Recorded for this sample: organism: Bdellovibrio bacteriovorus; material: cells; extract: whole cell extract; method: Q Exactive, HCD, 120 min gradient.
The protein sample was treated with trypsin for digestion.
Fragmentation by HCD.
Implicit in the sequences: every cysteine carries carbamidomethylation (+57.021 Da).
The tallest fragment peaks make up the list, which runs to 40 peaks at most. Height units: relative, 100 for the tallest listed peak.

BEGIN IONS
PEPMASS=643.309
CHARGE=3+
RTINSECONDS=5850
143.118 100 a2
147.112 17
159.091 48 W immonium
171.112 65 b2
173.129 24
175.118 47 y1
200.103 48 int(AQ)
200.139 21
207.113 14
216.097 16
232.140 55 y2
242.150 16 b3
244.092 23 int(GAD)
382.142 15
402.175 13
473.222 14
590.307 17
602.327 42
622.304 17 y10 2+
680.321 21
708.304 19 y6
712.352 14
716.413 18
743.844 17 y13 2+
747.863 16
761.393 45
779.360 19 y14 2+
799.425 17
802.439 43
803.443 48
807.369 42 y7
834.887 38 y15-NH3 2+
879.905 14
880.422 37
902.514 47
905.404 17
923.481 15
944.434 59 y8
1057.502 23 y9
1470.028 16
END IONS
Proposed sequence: AVAQAGADWIHVDVM(+15.99)DGR at M+1
Chance of being right: 0.85
Other possibilities: other - 0.15
Mods: oxidation on M15
Monoisotopic mass: 1925.9054 Da
Bonds covered: 11 of 17
Observed mass: 1926.905 Da (M+1 peak)